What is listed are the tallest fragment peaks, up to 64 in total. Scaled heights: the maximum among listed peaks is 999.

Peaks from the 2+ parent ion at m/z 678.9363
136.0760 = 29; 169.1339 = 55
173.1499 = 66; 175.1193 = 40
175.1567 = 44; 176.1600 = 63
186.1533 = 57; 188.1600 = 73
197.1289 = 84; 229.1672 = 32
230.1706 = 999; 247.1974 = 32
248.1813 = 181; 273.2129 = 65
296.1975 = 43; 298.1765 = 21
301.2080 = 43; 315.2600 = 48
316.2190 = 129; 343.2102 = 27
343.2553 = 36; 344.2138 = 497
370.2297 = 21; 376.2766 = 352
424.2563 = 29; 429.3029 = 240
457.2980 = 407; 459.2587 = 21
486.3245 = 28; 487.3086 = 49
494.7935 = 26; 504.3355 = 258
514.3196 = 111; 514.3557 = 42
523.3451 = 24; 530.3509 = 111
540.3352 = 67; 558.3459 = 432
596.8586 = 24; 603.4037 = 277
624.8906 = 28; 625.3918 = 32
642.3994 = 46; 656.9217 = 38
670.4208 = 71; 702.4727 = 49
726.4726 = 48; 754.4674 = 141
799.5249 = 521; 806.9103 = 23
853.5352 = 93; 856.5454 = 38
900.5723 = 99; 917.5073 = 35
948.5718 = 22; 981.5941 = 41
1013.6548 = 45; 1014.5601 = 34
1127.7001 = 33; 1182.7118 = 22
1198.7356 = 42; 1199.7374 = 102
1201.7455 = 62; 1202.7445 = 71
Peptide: [TMT6plex]-NLTPVVQK[TMT6plex]
Estimated confidence: high
Runners-up: none in contention
PTMs: a TMT 6/10/11-plex tag on the N-terminus and a TMT 6/10/11-plex tag on K8
Theoretical neutral mass: 1355.8542 Da
Precursor error: +2.8 ppm
Backbone bonds with an ion: 7 of 7
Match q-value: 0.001
Precursor neutral mass: 1355.858 Da
Termini: one end was not made by the enzyme
Residues whose order the peaks leave open: none
Assignments:
376.2766 → y1
504.3355 → y2
603.4037 → y3
702.4727 → y4
799.5249 → y5
900.5723 → y6
1013.6548 → y7
344.2138 → b1
457.2980 → b2
558.3459 → b3
754.4674 → b5
853.5352 → b6
981.5941 → b7
486.3245 → y2-H2O
487.3086 → y2-NH3
540.3352 → b3-H2O
316.2190 → a1
429.3029 → a2
530.3509 → a3
726.4726 → a5
670.4208 → p-NH3 2+
169.1339 → int PV-CO
197.1289 → int PV
296.1975 → int PVV
298.1765 → int TPV
424.2563 → int PVVQ
230.1706 → cleaved tag

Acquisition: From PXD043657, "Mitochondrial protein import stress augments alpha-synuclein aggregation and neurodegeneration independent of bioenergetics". The biological source of the sample is Mus musculus. Experimental condition: material: spinal cord, Triton X-100 insoluble fraction; extract: 0.5% Triton X-100 insoluble fraction. Digestion was done with trypsin. What were the spectra measured on? Orbitrap Fusion Lumos.